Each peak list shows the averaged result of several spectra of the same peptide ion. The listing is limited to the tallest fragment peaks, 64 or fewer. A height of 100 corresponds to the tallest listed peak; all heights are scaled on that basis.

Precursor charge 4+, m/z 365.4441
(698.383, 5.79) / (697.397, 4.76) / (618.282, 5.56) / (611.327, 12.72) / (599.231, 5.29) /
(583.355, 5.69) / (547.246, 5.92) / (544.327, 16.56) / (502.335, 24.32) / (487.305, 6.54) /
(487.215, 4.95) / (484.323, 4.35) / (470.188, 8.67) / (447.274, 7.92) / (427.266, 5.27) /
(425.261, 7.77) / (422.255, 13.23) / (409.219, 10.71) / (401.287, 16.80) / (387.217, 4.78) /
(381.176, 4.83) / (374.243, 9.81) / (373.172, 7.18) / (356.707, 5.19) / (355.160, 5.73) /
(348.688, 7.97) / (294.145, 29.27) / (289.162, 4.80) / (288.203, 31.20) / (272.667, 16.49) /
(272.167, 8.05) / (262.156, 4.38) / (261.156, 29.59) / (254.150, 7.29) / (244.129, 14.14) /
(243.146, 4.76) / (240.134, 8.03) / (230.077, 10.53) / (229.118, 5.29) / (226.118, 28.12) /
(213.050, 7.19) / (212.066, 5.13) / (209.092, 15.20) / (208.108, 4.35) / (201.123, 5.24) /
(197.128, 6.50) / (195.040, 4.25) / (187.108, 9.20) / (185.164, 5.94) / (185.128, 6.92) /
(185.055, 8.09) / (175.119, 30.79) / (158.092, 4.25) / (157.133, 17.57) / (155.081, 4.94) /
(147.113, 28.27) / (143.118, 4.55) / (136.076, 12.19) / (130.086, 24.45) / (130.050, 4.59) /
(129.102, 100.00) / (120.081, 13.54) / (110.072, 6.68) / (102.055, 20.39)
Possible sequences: {"KEDNELREALNK": "99%"}
Modifications: none
Elemental formula: C60H103N19O23
Calculated monoisotopic mass: 1457.7474 Da
Backbone bonds with an ion: 6 of 11
Source protein: Histidine-binding periplasmic protein (hisJ, P0AEU0)
Position in protein: 223-234
Order taken from the database: K1-D3, L6-A9
Fragment annotation:
(698.383, 5.79) = n/a / (697.397, 4.76) = n/a / (618.282, 5.56) = n/a / (611.327, 12.72) = n/a / (599.231, 5.29) = b5-NH3 /
(583.355, 5.69) = n/a / (547.246, 5.92) = n/a / (544.327, 16.56) = n/a / (502.335, 24.32) = n/a / (487.305, 6.54) = n/a /
(487.215, 4.95) = b4 / (484.323, 4.35) = n/a / (470.188, 8.67) = b4-NH3 / (447.274, 7.92) = n/a / (427.266, 5.27) = y4-H2O /
(425.261, 7.77) = n/a / (422.255, 13.23) = y7^2 / (409.219, 10.71) = n/a / (401.287, 16.80) = n/a / (387.217, 4.78) = n/a /
(381.176, 4.83) = n/a / (374.243, 9.81) = y3 / (373.172, 7.18) = b3 / (356.707, 5.19) = y6-H2O^2 / (355.160, 5.73) = b3-H2O /
(348.688, 7.97) = n/a / (294.145, 29.27) = n/a / (289.162, 4.80) = n/a / (288.203, 31.20) = n/a / (272.667, 16.49) = n/a /
(272.167, 8.05) = n/a / (262.156, 4.38) = y2+i / (261.156, 29.59) = y2 / (254.150, 7.29) = n/a / (244.129, 14.14) = y2-NH3 /
(243.146, 4.76) = y2-H2O / (240.134, 8.03) = b2-H2O / (230.077, 10.53) = n/a / (229.118, 5.29) = n/a / (226.118, 28.12) = n/a /
(213.050, 7.19) = n/a / (212.066, 5.13) = n/a / (209.092, 15.20) = n/a / (208.108, 4.35) = n/a / (201.123, 5.24) = n/a /
(197.128, 6.50) = n/a / (195.040, 4.25) = n/a / (187.108, 9.20) = n/a / (185.164, 5.94) = n/a / (185.128, 6.92) = n/a /
(185.055, 8.09) = n/a / (175.119, 30.79) = n/a / (158.092, 4.25) = n/a / (157.133, 17.57) = n/a / (155.081, 4.94) = n/a /
(147.113, 28.27) = y1 / (143.118, 4.55) = n/a / (136.076, 12.19) = n/a / (130.086, 24.45) = y1-NH3 / (130.050, 4.59) = n/a /
(129.102, 100.00) = y1-H2O / (120.081, 13.54) = n/a / (110.072, 6.68) = n/a / (102.055, 20.39) = Imm-E

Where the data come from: Source species: Escherichia coli. Fragmented by HCD.